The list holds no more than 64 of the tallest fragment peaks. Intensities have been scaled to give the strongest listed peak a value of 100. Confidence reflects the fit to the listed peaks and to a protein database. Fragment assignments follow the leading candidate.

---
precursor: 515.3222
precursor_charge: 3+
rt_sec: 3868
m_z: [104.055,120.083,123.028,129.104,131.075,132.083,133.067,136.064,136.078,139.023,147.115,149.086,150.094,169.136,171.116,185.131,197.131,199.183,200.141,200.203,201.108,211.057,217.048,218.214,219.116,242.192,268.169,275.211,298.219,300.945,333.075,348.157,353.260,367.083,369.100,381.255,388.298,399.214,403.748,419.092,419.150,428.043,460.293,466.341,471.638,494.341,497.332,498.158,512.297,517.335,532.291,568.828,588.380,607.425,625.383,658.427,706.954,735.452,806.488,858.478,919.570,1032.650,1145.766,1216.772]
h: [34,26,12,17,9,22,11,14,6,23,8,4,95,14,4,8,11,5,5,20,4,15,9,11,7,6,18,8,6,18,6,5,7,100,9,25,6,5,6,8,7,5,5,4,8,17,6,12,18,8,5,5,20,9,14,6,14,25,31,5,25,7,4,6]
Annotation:
147.115 → y1
275.211 → y2
388.298 → y3
517.335 → y4
588.380 → y5
735.452 → y6
806.488 → y7
403.748 → y7 2+
919.570 → y8
460.293 → y8 2+
1032.650 → y9
1145.766 → y10
1216.772 → y11
658.427 → y12 2+
706.954 → y13 2+
471.638 → y13 3+
399.214 → b4
512.297 → b5
625.383 → b6
129.104 → y1-H2O
201.108 → a2
268.169 → internal PVA
298.219 → internal ALI
348.157 → internal FAE
381.255 → internal PVAL
494.341 → internal PVALI
607.425 → internal PVALII
104.055 → immonium M
120.083 → immonium F
Ranking:
* MPVALIIAFAELKK (confidence 99%)
Formula: C74H126N16O17S
Monoisotopic mass: 1542.9208 Da
Precursor error: +15.5 ppm
Matched intensity: 43%
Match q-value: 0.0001
Taxon: Brochothrix thermosphacta
Observed mass: 1542.945 Da
Order not shown by the fragments: none

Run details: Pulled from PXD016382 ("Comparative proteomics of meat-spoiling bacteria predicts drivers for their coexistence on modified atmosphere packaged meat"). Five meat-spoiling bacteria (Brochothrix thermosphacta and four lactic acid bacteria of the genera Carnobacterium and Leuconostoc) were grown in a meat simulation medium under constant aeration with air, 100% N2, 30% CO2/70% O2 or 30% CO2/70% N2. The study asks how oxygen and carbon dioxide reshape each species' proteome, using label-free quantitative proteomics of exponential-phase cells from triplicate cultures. Cleaved with trypsin. Spectra were acquired by HCD fragmentation; the instrument was Q Exactive HF-X.